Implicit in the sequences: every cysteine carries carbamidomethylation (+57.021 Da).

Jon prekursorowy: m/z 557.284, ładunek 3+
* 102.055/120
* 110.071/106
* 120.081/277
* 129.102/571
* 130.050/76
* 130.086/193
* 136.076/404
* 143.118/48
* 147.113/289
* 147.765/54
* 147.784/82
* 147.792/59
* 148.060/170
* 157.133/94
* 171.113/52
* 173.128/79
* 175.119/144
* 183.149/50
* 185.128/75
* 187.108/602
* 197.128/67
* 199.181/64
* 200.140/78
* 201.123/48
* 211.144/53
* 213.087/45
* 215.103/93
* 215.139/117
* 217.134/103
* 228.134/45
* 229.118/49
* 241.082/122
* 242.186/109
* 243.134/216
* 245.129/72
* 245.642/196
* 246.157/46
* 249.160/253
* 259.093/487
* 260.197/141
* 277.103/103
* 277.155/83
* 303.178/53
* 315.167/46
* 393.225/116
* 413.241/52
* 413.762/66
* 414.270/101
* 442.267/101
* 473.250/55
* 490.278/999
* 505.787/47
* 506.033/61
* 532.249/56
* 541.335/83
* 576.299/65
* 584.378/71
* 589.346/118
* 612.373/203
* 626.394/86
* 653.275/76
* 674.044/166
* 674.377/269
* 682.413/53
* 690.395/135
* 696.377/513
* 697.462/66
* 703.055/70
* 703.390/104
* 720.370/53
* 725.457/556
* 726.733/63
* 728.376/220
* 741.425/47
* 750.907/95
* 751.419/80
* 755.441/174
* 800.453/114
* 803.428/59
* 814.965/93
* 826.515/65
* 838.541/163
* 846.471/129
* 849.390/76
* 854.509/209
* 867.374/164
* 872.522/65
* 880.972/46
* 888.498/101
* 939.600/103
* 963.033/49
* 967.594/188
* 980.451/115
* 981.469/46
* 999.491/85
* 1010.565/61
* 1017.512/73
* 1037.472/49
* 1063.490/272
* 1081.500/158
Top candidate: DVSM(ox)RFDLTVPFAR (very high)
Modified residues: oxidation on M4; Theoretical neutral mass: 1668.8294 Da; Backbone bonds with an ion: 8 of 13
Interpreted peaks:
120.08,F immonium
175.12,y1
187.11,a2
215.10,b2
245.64,y4++
246.16,y2
393.23,y3
473.25,y4-NH3
490.28,y4
532.25,b9-H2O++
589.35,y5
690.40,y6
696.38,y12-CH4SO++
728.38,y12++
867.37,b7
980.45,b8
981.47,b8 13C
1017.51,b9-CH4SO
1063.49,b9-H2O
1081.50,b9

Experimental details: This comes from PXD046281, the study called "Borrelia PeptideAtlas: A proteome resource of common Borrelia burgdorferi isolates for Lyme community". Sample organism: Borreliella burgdorferi. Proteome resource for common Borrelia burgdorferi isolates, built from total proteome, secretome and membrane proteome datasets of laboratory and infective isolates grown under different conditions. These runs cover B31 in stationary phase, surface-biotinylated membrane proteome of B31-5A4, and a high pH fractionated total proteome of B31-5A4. Sample details: run type: fraction series; strain: B31-5A4; extract: total proteome, high pH reversed-phase fractionation; fraction: fraction 8.